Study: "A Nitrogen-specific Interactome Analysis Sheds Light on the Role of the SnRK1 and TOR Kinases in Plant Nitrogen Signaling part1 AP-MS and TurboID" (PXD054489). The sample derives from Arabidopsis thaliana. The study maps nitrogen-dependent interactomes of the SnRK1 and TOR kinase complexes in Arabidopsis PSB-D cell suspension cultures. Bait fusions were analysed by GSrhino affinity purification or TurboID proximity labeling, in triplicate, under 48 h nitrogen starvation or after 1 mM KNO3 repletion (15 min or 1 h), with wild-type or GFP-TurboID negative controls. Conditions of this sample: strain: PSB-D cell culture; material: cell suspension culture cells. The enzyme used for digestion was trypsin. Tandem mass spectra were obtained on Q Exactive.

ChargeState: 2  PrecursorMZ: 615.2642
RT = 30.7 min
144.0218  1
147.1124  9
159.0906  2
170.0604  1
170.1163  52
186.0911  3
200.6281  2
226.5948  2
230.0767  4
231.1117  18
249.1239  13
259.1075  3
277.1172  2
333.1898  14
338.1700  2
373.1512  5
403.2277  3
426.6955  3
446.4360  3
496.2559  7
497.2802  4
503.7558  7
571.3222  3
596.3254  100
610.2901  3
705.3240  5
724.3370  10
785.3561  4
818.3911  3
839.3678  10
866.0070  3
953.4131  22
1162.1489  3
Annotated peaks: 147.1124 is y1 +K; 333.1898 is y2 +W; 496.2559 is y3 +Y; 610.2901 is y4 +N; 724.3370 is y5 +N; 839.3678 is y6 +D; 953.4131 is y7 +N; 277.1172 is b2 +EF; 259.1075 is b2-18; 373.1512 is b3-18; 249.1239 is a2; 159.0906 is immonium W
Putative peptide: EFNDNNYWK
Probability correct: 0.99
PTMs: none; Calculated mass: 1228.5149 Da; Matched intensity: 31%; Bond coverage: 7 of 8; Precursor neutral mass: 1228.514 Da